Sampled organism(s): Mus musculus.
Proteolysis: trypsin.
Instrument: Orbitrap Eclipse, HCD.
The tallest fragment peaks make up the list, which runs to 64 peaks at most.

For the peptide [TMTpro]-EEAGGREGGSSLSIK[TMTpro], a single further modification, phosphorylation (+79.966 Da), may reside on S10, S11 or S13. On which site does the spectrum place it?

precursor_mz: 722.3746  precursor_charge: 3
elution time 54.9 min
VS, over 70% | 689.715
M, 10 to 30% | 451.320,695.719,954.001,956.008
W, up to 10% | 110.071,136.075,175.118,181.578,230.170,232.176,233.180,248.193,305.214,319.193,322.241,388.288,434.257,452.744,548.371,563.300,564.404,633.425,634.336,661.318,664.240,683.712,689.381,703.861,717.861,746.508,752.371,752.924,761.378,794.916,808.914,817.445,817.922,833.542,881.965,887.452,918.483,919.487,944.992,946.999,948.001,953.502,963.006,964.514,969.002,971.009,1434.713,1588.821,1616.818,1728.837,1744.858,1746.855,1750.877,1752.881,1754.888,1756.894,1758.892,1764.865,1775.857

Take b11(2+) at 661.318, b12(2+) at 717.861 and b12 at 1434.713: this evidence fits S13 and not S11. Placement on S13 fits b11(2+) at 661.318, b12(2+) at 717.861 and b12 at 1434.713; placement on S10 does not. Site assignment: S13 ([TMTpro]-EEAGGREGGSSLS[Phospho]IK[TMTpro]).

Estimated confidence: 99%
Marked peaks:
mz,ion
305.214,whole tag
434.257,b1
451.320,y1
452.744,b6(2+)
563.300,b2
564.404,y2
633.425,y3-98
634.336,b3
661.318,b11(2+)
689.715,prec-98(3+)
717.861,b12(2+)
746.508,y4-98
752.371,b13-98(2+)
752.924,y13-98(2+)
808.914,b14-98(2+)
817.445,y14-98(2+)
833.542,y5-98
887.452,b6-17
1434.713,b12
1616.818,b14-98